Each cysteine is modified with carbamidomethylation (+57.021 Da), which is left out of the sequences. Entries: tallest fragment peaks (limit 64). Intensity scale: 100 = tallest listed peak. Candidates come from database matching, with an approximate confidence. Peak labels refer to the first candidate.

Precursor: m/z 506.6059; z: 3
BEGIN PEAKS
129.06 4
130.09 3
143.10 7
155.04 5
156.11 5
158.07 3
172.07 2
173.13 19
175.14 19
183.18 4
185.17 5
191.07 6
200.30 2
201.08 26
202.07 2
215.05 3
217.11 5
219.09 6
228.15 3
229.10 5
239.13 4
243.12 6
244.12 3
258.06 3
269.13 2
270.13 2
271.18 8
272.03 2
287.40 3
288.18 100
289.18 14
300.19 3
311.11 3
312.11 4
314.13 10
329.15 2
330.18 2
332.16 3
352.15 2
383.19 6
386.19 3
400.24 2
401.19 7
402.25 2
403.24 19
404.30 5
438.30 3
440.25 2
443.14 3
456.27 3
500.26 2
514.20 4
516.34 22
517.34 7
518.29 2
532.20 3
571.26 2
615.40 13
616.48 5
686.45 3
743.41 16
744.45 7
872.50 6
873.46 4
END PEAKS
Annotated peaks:
ion	m/z
y1 +R	175.14
y2 +I	288.18
y3 +D	403.24
y4 +L	516.34
y5 +V	615.40
y6 +A	686.45
y7 +G	743.41
y8 +E	872.50
b2 +AE	201.08
b3 +I	314.13
b4 +S	401.19
b5 +M	532.20
y2-NH3	271.18
y3-NH3	386.19
b4-H2O	383.19
b5-H2O	514.20
a2	173.13
b4 isotope	402.25
y3 isotope	404.30
y4 isotope	517.34
y5 isotope	616.48
y7 isotope	744.45
y8 isotope	873.46
Assignment: AEISMLEGAVLDIR isolated at M+1 - strong, 90%; else SPRDDAAYLAGLIR - very weak, 5%
PTMs: none
Intensity explained: 68%
Bond coverage: 12 of 13
Precursor neutral mass: 1516.796 Da (M+1 peak)

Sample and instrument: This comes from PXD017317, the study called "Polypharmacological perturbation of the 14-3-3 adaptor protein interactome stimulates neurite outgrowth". The sample is from Rattus norvegicus. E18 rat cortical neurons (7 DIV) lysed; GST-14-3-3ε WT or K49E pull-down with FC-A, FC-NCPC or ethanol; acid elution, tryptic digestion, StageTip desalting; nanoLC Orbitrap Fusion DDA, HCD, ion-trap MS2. Sample details: material: cortical neuron lysate; time: 7 days in vitro; extract: GST-14-3-3 epsilon pull-down. Digestion of the proteins employed trypsin. The experiment used Orbitrap Fusion as its mass spectrometer. Low-resolution MS/MS; allow 0.5 m/z on fragment masses.